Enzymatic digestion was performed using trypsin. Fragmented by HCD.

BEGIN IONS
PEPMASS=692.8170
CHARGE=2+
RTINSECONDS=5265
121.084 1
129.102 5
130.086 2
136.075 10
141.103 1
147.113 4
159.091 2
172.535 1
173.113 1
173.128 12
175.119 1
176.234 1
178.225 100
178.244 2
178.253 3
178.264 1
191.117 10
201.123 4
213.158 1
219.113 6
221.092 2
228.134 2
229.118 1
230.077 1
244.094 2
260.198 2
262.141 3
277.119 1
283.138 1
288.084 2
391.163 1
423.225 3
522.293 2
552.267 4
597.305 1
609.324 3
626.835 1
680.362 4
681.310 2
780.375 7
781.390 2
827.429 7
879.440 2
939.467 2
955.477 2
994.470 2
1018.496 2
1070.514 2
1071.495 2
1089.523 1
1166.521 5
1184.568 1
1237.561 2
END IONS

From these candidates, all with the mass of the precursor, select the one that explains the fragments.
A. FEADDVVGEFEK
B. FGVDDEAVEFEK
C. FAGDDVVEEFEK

C, namely FAGDDVVEEFEK.

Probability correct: 0.99
Identified fragments: 191.117 a(2) | 780.375 y(6) | 219.113 b(2) | 1166.521 y(10) | 129.102 y(1)-18 | 147.113 y(1) | 552.267 y(4) | 423.225 y(3) | 130.086 y(1)-17 | 1237.561 y(11) | 681.310 y(5) | 879.440 y(7) | 288.084 int(GDD) | 994.470 y(8) | 244.094 int(AGD) | 391.163 b(4)